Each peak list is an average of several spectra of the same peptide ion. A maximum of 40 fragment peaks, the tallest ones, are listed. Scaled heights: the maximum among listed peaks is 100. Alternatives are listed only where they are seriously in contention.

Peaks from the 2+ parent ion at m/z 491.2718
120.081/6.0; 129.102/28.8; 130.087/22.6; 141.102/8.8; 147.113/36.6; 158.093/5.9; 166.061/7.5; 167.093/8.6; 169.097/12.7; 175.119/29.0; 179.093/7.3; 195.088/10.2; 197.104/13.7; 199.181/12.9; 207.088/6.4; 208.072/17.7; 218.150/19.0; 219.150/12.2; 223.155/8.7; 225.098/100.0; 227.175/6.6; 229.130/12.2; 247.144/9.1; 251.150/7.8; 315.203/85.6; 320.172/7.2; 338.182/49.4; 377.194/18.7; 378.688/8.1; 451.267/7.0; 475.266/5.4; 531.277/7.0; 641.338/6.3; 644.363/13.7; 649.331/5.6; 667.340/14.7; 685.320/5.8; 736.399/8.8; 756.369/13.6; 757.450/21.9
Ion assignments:
* 147.11 = y(1) +K
* 218.15 = y(2) +A
* 315.20 = y(3) +P
* 531.28 = y(5) +TD
* 644.36 = y(6) +L
* 757.45 = y(7) +L
* 225.10 = b(2) +SH
* 338.18 = b(3) +L
* 451.27 = b(4) +L
* 667.34 = b(6) +TD
* 129.10 = y(1)-H2O
* 130.09 = y(1)-NH3
* 207.09 = b(2)-H2O
* 320.17 = b(3)-H2O
* 649.33 = b(6)-H2O
* 197.10 = a(2)
* 141.10 = int PA-CO
* 169.10 = int PA
* 199.18 = int LL-CO
* 223.16 = int HL-CO
* 227.18 = int LL
* 251.15 = int HL
Best hit: SHLLTDPAK 0.99
PTMs: none
Calculated mass: 980.5291 Da
Bonds covered: 6 of 8
Organism: Escherichia coli

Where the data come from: Sample: Escherichia coli. The data were collected using HCD fragmentation.